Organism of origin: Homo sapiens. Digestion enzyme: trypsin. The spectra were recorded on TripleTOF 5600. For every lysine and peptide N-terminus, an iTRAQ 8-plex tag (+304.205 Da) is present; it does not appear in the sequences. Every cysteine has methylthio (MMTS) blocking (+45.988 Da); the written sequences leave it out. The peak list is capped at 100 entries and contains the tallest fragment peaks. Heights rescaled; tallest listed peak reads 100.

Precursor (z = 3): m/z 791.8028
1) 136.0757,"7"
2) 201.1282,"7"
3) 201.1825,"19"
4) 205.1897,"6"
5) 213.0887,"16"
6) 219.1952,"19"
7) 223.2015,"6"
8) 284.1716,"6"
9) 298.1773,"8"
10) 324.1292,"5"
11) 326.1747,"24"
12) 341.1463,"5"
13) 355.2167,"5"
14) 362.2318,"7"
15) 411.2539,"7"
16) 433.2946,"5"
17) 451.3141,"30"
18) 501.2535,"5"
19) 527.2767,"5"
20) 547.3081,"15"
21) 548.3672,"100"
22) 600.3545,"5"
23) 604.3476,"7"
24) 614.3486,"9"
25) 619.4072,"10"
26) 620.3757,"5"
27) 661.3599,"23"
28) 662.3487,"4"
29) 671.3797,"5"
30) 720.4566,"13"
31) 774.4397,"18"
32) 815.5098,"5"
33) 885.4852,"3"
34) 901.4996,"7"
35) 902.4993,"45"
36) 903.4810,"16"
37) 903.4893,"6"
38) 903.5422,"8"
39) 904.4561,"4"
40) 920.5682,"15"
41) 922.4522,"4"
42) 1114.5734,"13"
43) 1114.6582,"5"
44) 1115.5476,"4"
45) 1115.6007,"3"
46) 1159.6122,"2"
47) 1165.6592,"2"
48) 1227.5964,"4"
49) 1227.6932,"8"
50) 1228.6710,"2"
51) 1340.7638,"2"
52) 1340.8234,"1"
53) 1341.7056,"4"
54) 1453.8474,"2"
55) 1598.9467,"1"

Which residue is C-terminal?
Lysine, i.e. K.

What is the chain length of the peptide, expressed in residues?
18 amino acid residues.

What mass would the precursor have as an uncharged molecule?
Mass (neutral) 2372.387 Da, computed as (m/z − 1.00728) × 3.

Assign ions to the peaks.
451.3141 (y1+ +K), 548.3672 (y2+ +P), 619.4072 (y3+ +A), 720.4566 (y4+ +T), 920.5682 (y6+ +SL), 362.2318 (b1+ +G), 547.3081 (b3+ +NA), 604.3476 (b4+ +G), 661.3599 (b5+ +G), 774.4397 (b6+ +I), 902.4993 (b7+ +Q), 1114.5734 (b9+ +PD), 1340.7638 (b11+ +LL), 1453.8474 (b12+ +I), 903.5422 (y6-NH3+), 885.4852 (b7-NH3+), 213.0887 (internal PD), 341.1463 (internal QPD)

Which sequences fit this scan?
GNAGGIQPDLLISLTAPK
Confidence: 0.99

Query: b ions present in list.
b1, b3, b4, b5, b6, b7, b9, b11 and b12.

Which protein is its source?
NAD(P)H-hydrate epimerase (NAXE, Q8NCW5), residues 228 to 245.